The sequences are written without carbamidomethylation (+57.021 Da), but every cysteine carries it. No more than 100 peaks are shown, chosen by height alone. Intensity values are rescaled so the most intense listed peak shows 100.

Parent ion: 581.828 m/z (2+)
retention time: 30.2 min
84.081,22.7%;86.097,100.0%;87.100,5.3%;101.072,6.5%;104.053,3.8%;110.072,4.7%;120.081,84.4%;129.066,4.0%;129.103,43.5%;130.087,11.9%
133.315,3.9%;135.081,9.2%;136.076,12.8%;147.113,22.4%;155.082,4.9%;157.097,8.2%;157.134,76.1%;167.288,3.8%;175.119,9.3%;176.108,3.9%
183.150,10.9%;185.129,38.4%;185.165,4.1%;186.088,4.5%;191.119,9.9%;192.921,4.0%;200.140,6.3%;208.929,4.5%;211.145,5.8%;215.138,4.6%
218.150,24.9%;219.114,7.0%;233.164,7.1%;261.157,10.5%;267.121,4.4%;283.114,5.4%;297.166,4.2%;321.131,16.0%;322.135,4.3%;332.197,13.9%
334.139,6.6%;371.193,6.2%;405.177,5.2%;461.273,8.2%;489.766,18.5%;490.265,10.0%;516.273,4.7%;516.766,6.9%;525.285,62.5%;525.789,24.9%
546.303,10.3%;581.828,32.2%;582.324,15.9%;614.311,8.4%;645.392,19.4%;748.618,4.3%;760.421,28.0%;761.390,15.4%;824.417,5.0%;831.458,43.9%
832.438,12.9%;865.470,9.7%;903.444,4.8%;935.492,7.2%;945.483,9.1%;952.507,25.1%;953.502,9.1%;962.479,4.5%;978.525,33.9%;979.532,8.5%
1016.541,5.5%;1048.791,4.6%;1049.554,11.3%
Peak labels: 147.113 y1; 218.150 y2; 461.273 y4; 645.392 y6; 760.421 y7; 831.458 y8; 978.525 y9; 489.766 y9^2; 546.303 y10^2; 185.129 b2; 332.197 b3; 1016.541 b10; 129.103 y1-H2O; 130.087 y1-NH3; 200.140 y2-H2O; 157.134 a2; 581.828 precursor^2; 191.119 int(FA-CO); 219.114 int(FA); 334.139 int(FAD); 371.193 int(ADAL); 405.177 int(FADA); 84.081 immonium K-NH3; 86.097 immonium L/I; 120.081 immonium F; 87.100 immonium L/I 13C; 490.265 y9^2 13C; 582.324 precursor^2 13C; 979.532 y9 13C
Proposed sequence: ALFADALKDAK
Conf.: almost certain, 99%
PTMs: none; Formula: C53H87N13O16; Calculated mass: 1161.6394 Da; Matched intensity: 65%; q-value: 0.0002; Protein: Phosphoglycerate kinase (pgk, B0MGD2); Residues: 305-315; Taxon: Anaerostipes caccae; Neutral mass: 1161.641 Da; Order taken from the database: A6-L7, K8-D9

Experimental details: Species listed for the study: Anaerostipes caccae and Pseudoramibacter alactolyticus. Sample details: material: cells; time: mid-exponential phase. Cleavage enzyme: trypsin. Precursors were fragmented using HCD; instrument: Q Exactive.